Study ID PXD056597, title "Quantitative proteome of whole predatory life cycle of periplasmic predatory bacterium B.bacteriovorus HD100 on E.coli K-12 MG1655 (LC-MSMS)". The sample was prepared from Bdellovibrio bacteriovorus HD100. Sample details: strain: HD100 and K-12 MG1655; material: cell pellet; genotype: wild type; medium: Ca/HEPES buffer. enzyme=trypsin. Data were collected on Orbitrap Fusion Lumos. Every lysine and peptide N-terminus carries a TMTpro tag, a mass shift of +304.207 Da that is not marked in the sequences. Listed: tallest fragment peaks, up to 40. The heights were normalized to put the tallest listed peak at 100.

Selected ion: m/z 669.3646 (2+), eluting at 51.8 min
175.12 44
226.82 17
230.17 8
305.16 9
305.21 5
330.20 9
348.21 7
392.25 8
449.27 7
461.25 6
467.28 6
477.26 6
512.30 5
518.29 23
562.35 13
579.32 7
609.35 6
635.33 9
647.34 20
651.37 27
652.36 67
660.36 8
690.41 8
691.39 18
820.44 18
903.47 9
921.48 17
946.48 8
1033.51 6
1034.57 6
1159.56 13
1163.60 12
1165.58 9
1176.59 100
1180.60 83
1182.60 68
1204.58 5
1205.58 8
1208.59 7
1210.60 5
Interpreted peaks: 175.12: y1 | 305.21: tag ion | 392.25: b1 | 449.27: b2 | 518.29: y4 | 562.35: b3 | 647.34: y5 | 660.36: prec-H2O 2+ | 691.39: b4 | 820.44: b5 | 903.47: b6-H2O | 921.48: b6 | 946.48: y8 | 1034.57: b7
Peptide: SGLEETLER, probability 99%
Calculated mass: 1336.7159 Da
Precursor mass error: -0.9 ppm
Intensity explained: 28%
Bond coverage: 8 of 8
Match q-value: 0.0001
Protein match: Penicillin-binding protein (Bd2460, Q6MKD9)
Observed mass: 1336.715 Da